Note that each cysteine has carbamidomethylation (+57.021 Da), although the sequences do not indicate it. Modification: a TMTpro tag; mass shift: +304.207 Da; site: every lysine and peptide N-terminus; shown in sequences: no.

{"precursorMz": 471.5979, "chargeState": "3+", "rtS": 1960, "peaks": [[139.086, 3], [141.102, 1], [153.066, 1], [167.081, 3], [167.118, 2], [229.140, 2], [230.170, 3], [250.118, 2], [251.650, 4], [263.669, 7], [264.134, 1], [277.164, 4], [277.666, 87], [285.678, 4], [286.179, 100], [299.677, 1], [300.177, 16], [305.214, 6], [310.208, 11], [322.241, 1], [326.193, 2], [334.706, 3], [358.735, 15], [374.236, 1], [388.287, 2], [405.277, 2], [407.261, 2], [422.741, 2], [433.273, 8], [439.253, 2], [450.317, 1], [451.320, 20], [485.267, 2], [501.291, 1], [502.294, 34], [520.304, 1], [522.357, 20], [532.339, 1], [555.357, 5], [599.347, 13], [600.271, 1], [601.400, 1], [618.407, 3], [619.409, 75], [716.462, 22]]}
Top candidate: QS[Phospho]PPPAK, 0.99
PTMs: phosphorylation on S2
Chemical formula: C48[13C]14H104N11[15N]4O19P
Monoisotopic mass: 1411.7722 Da
Mass error: -0.2 ppm
Share of listed intensity explained: 46%
Protein match: Zinc finger CCCH domain-containing protein 18 (ZC3H18, Q86VM9)
Location: 841-847
Matched peaks: y1 451.320 | y2 522.357 | y3 619.409 | y3²⁺ 310.208 | y4 716.462 | y4²⁺ 358.735 | y5²⁺ 407.261 | b1 433.273 | b2 600.271 | y3-H2O 601.400 | b2-H3PO4 502.294 | b3-H3PO4 599.347 | a1 405.277 | cleaved tag 305.214

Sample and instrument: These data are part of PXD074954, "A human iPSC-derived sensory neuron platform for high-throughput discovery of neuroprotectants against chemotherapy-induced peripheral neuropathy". The sample was prepared from Homo sapiens. The study builds a human iPSC-derived sensory neuron model of paclitaxel-induced axon degeneration and screens kinase inhibitors for neuroprotection, identifying STE20 kinases (MAP4K4, MINK1, TNIK) as targets. This dataset holds the 24 high-pH reversed-phase fractions of one TMTpro 18plex phosphoproteome multiplex, in which the compared conditions are mixed within each run. The sample: run type: fraction series; extract: Fe-NTA phosphopeptide enrichment; fraction: 18. Peptides were produced with trypsin as the protease. Fragmentation by HCD; spectra measured on Orbitrap Ascend.